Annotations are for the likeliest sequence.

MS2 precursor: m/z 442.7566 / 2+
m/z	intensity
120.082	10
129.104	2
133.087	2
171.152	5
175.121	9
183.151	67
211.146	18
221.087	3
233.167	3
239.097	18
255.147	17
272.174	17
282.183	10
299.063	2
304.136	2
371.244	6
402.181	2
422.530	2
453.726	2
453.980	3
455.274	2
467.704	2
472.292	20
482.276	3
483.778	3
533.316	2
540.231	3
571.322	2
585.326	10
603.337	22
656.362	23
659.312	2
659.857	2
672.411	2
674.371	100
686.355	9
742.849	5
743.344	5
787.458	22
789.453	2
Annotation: y1 at 175.121; y2 at 272.174; y3 at 371.244; y4 at 472.292; y5 at 603.337; y6 at 674.371; y7 at 787.458; b2 at 211.146; b3 at 282.183; y2-NH3 at 255.147; y5-H2O at 585.326; y6-H2O at 656.362; a2 at 183.151; internal AMT at 304.136
Hits:
#1 PIAMTVPR (confidence 99%)
Modified residues: none
Source protein: Coronin-1A (CORO1A, P31146)
Organism: Homo sapiens
Neutral mass: 883.499 Da

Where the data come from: Sample from Homo sapiens. Fragment ions were generated by HCD.